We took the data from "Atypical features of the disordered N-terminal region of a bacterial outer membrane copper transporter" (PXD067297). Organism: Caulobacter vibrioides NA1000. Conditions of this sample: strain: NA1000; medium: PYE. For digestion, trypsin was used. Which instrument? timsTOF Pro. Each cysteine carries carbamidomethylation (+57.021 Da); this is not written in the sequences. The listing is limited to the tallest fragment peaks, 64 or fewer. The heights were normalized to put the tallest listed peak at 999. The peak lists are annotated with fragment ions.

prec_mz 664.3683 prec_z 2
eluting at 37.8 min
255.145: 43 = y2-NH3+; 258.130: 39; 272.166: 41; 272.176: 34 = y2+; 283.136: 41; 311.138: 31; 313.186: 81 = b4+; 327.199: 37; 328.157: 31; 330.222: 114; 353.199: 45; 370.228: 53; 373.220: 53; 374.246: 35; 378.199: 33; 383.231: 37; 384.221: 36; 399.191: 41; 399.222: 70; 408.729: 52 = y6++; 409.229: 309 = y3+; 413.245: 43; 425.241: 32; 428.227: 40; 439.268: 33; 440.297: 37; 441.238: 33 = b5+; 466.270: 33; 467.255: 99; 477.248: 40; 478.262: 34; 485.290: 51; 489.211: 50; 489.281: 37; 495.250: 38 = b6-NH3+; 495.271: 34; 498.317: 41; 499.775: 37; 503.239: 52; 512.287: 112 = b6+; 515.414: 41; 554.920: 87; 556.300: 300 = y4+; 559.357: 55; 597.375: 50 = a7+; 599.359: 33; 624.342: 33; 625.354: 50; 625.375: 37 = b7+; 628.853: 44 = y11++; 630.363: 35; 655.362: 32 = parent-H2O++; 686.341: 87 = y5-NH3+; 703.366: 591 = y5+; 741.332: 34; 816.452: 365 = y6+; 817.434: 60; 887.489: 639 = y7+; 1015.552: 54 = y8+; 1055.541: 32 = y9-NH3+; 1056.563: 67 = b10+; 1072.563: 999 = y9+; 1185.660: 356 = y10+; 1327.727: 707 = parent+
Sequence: AAIGQALFFHPR
Chance of being right: 99%
Next best: nothing close
Molecular formula: C63H94N18O14
Monoisotopic mass: 1326.7197 Da
Error: +1.8 ppm
Backbone bonds with an ion: 10 of 11
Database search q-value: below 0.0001
Protein match: Anti-anti sigma factor/receiver protein PhyR (phyR, A0A0H3CBZ6)
Location: 249-260
Taxon: Caulobacter vibrioides
Order not fixed by the main ion series: P11-R12